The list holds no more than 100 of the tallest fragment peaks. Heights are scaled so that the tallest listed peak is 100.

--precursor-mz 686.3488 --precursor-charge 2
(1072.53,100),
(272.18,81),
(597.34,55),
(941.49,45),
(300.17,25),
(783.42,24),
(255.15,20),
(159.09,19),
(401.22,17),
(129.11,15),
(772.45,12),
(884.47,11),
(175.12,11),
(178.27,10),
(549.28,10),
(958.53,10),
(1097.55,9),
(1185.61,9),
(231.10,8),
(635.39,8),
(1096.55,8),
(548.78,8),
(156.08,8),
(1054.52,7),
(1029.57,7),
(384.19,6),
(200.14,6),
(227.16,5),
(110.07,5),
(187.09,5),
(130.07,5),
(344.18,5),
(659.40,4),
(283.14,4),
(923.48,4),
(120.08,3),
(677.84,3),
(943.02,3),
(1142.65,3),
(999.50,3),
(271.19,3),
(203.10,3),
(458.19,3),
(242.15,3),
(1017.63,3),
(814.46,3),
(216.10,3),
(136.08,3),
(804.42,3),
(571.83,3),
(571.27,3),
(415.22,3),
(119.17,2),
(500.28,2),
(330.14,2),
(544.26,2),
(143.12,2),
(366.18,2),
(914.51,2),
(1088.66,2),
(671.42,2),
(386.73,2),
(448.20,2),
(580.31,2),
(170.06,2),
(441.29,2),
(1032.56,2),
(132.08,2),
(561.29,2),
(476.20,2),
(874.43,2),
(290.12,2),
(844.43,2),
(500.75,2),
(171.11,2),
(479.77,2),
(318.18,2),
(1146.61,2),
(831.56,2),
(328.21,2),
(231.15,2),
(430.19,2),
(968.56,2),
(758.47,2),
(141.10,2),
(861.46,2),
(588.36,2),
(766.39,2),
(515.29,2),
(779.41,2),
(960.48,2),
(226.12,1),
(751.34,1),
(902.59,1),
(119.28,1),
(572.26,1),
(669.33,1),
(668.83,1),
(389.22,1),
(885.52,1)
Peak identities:
- 159.09: imm W
- 175.12: y1
- 272.18: a2
- 290.12: internal-MGT
- 300.17: b2
- 384.19: y3-NH3
- 401.22: y3
- 476.20: internal-MGTW
- 500.28: y4
- 571.27: b5-H2O
- 580.31: y5-NH3
- 597.34: y5
- 677.84: prec-NH3++
- 766.39: y6-NH3
- 783.42: y6
- 884.47: y7
- 923.48: y8-H2O
- 941.49: y8
- 1054.52: y9-H2O
- 1072.53: y9
- 1185.61: y10
Likeliest peptide: WIMGTWPVPER
Match confidence: 99%
Chemical formula: C65H94N16O15S
Theoretical neutral mass: 1370.6805 Da
Mass error: +1.8 ppm
Explained intensity: 59%
Bonds covered: 9 of 10
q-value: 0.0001
From protein: FAD assembly factor SdhE (RHE_CH02094, Q2K8F8)
Residues: 93-103
Protein's organism: Rhizobium etli
Measured neutral mass: 1370.683 Da
Stretches of unproven order: P9-E10

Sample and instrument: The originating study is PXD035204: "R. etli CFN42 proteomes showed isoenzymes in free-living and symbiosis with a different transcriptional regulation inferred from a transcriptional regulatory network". Species: Rhizobium etli CFN 42. Sample conditions: strain: CFN42; material: free-living cells; setting: free-living culture; time: 6 h growth; medium: minimal medium with ammonium chloride and succinate. The peptides come from proteins digested with trypsin. These are HCD spectra acquired on LTQ.